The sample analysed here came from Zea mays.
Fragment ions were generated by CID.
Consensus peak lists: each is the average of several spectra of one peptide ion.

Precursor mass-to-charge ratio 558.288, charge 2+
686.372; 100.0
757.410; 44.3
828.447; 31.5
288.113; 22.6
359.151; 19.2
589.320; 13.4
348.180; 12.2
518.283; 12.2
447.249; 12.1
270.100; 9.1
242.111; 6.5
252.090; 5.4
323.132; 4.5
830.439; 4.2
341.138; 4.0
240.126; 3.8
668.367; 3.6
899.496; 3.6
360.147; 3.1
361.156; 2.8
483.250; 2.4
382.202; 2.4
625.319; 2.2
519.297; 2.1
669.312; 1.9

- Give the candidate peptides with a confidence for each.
  [+42.0106]-SSAAAPAAVGSGK (very strong)

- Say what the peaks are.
  internal-AAP (240.126), b3-H2O (270.100), b3 (288.113), b4-H2O (341.138), y4 (348.180), b4 (359.151), y5 (447.249), internal-PAAVGS (483.250), y6 (518.283), y7 (589.320), y8-H2O (668.367), b8 (669.312), y8 (686.372), y9 (757.410), y10 (828.447), y11 (899.496)

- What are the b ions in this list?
  b3, b4 and b8.

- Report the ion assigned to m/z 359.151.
  m/z 359.151 is identified as b4, representing the first 4 residues (SSAA), charge 1+.

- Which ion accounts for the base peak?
  m/z 686.372, ion y8, the last 8 residues (PAAVGSGK), charge 1+.